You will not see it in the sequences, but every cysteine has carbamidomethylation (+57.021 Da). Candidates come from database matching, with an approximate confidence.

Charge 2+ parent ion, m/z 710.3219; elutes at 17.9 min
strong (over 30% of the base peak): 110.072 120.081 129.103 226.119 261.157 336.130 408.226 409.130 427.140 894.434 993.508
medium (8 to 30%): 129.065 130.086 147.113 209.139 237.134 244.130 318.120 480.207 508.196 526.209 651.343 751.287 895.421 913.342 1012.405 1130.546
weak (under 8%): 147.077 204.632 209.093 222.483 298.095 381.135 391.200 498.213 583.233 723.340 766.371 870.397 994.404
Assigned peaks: 147.113 [y1+ +K] | 261.157 [y2+ +N] | 408.226 [y3+ +F] | 651.343 [y6+ +GSV] | 766.371 [y7+ +D] | 894.434 [y9+ +GA] | 993.508 [y10+ +V] | 1130.546 [y11+ +H] | 427.140 [b3+ +ECH] | 526.209 [b4+ +V] | 583.233 [b5+ +G] | 913.342 [b9+] | 1012.405 [b10+ +V] | 129.103 [y1-H2O+] | 130.086 [y1-NH3+] | 244.130 [y2-NH3+] | 391.200 [y3-NH3+] | 409.130 [b3-H2O+] | 508.196 [b4-H2O+] | 751.287 [b7-H2O+] | 994.404 [b10-H2O+] | 498.213 [a4+] | 129.065 [GA internal] | 209.139 [HV-CO internal] | 237.134 [HV internal] | 298.095 [CH internal] | 110.072 [imm. H] | 120.081 [imm. F]
Candidate sequences: {"ECHVGADGSVFNK": 0.99}
Modified residues: only the fixed ones; Molecular formula: C59H90N18O21S; Monoisotopic mass: 1418.6249 Da; Precursor mass error: +3.1 ppm; Backbone bonds with an ion: 10 of 12; From protein: Phosphotransferase (SMACR_05818, A0A8S8ZJH6); Location: 441-453; Protein's organism: Sordaria macrospora; Neutral mass: 1418.629 Da

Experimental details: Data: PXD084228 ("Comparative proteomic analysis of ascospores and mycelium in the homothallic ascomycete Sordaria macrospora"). Sample: Sordaria macrospora. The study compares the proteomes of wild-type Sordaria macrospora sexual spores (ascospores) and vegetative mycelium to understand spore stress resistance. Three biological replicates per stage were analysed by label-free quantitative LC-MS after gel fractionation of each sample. Sample conditions: genotype: wild type; medium: SWG medium. Cleavage enzyme: trypsin. Instrument = Q Exactive HF; fragmentation = HCD.